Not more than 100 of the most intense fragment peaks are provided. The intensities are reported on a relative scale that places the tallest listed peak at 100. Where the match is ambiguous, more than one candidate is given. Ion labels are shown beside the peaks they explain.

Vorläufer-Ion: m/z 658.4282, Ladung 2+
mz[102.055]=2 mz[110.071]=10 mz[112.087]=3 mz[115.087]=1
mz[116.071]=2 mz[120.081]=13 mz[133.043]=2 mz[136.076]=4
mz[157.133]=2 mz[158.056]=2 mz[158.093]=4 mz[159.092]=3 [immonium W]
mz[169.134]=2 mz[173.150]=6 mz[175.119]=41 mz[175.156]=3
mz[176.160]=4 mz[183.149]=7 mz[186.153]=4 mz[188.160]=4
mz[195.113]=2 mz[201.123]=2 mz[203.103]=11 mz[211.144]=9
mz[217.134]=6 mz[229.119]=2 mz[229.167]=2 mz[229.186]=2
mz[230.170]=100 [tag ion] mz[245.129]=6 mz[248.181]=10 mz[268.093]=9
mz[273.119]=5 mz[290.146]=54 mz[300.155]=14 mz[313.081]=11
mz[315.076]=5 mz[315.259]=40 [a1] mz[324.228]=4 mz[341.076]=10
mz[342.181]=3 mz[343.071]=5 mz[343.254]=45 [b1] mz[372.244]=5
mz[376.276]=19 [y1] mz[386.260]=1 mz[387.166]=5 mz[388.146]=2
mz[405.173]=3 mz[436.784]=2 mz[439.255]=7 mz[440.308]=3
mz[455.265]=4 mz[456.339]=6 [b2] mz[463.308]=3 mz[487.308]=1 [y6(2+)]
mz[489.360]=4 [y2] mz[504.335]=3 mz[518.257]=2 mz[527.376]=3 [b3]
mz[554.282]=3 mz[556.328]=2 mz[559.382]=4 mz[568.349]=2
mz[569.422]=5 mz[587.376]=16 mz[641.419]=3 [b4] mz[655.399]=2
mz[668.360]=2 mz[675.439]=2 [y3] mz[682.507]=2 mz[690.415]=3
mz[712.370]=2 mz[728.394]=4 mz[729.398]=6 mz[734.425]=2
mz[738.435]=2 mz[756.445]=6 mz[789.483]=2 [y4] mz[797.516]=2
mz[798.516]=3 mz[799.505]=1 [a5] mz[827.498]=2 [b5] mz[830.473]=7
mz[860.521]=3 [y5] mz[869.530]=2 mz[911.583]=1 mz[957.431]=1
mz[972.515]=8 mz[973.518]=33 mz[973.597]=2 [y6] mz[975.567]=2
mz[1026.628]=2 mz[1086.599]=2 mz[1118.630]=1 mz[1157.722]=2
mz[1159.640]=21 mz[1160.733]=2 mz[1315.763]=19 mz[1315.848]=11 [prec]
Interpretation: [TMT6plex]-ILANWLK[TMT6plex]
ID confidence: firm
Modified residues: a TMT 6/10/11-plex tag on the N-terminus and a TMT 6/10/11-plex tag on K7 | Mass error: -0.8 ppm | Share of listed intensity explained: 33% | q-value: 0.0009 | Protein: Germinal-center associated nuclear protein (MCM3AP, O60318) | Location: 1380-1386

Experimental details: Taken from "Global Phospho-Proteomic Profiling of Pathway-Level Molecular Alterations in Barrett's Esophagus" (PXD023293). This one is from Homo sapiens. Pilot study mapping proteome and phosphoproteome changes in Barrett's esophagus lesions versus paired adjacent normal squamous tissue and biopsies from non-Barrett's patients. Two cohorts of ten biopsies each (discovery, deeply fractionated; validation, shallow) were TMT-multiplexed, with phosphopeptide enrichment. Sample conditions: material: esophageal biopsy; multiplexed: Barrett's esophagus, paired adjacent normal and non-Barrett's control biopsies. The enzyme used for digestion was trypsin. What were the spectra measured on? Q Exactive HF-X. Note that fragments of known charge are reported as if singly charged.